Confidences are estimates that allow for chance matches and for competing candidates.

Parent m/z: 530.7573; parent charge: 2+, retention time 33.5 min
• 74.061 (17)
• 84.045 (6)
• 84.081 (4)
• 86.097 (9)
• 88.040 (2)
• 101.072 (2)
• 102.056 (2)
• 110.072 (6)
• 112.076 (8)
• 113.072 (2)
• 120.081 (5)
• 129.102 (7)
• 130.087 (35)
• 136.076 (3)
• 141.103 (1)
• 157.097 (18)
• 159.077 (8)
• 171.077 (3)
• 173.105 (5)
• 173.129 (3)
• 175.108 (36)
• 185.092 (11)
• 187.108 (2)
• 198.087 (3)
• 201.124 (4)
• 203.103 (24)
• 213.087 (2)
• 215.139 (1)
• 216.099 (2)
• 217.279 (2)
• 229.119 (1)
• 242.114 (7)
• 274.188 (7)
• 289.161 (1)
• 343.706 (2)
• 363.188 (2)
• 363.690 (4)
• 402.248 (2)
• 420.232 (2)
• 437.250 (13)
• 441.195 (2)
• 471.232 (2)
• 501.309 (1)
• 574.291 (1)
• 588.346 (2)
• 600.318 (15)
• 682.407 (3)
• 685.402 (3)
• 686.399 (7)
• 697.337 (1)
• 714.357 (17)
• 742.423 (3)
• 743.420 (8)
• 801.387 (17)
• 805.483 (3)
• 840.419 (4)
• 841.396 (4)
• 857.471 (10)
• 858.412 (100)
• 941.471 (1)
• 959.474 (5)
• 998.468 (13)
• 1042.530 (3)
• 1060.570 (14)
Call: TTGSNYYVR (prob. 99%)
PTMs: none
Theoretical neutral mass: 1059.4985 Da
Error: +1.4 ppm
Share of listed intensity explained: 55%
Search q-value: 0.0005
Protein: 26S proteasome regulatory subunit 6B (PSMC4, P43686)
Protein positions: 106-114
Identified fragments: 274.188 [y2+] | 437.250 [y3+] | 600.318 [y4+] | 714.357 [y5+] | 801.387 [y6+] | 858.412 [y7+] | 203.103 [b2+] | 697.337 [y5-NH3+] | 841.396 [y7-NH3+] | 471.232 [y8-H2O++] | 185.092 [b2-H2O+] | 242.114 [b3-H2O+] | 74.061 [a1+] | 175.108 [a2+] | 159.077 [int TG] | 136.076 [imm Y]

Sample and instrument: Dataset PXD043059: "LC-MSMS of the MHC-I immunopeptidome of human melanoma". Sampled organism(s): Homo sapiens. Sample conditions: extract: MHC class I immunoprecipitated peptides. Measurement was carried out with no protease digestion. For these measurements the instrument was orbitrap.